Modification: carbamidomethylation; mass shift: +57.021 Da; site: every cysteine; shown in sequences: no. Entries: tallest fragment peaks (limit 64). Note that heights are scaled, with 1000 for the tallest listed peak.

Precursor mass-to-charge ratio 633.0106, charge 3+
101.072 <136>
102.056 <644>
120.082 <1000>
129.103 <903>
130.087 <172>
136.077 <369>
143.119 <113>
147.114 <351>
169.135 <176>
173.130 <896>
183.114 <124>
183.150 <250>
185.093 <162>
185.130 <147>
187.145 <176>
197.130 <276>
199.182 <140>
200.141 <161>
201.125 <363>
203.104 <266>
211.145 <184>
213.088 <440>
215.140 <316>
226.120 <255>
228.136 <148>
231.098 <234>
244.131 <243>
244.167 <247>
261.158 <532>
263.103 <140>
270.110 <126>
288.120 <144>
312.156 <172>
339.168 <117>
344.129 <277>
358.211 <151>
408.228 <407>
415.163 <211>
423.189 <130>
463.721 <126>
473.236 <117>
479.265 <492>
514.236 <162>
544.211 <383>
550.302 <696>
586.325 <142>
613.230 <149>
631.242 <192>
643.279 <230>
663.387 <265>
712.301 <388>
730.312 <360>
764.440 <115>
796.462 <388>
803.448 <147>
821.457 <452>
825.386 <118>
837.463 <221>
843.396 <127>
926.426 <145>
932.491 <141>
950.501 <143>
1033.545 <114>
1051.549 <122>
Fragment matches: a1 at 101.072; Imm-E at 102.056; Imm-F at 120.082; y1-H2O at 129.103; y1-NH3 at 130.087; y1 at 147.114; a2 at 200.141; b2 at 228.136; y2 at 244.167; b4-NH3 at 339.168; y3 at 358.211; y4 at 473.236; y5 at 586.325; y7 at 796.462
Candidate: QVGAIQFDLEPLIDNPK, good
Chemical formula: C86H137N21O27
Matched intensity: 27%
Protein match: Tricalbin (TCB1, A0A1D8PEY6)
Protein positions: 501-517
Neutral mass: 1896.010 Da
Order not shown by the fragments: Q1-V2, G3-E10, P11-L12
Looks chimeric with: VPDMAESITEGTLAAFNK, 3+, precursor 631.98. Ions: b2 at 197.130; y2 at 261.158; b3 at 312.156; y3 at 408.228; y4 at 479.265; b5 at 514.236; y5 at 550.302; b6 at 643.279; y6 at 663.387; b7 at 730.312; y7 at 764.440; y8 at 821.457; b8 at 843.396; y9 at 950.501; y10 at 1051.549

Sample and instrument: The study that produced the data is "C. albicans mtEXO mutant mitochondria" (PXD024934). The sample was taken from Candida albicans. Experimental condition: material: isolated mitochondria; extract: FASP trypsin digest. Proteins were digested with trypsin. Instrument = LTQ Orbitrap Elite; fragmentation = HCD.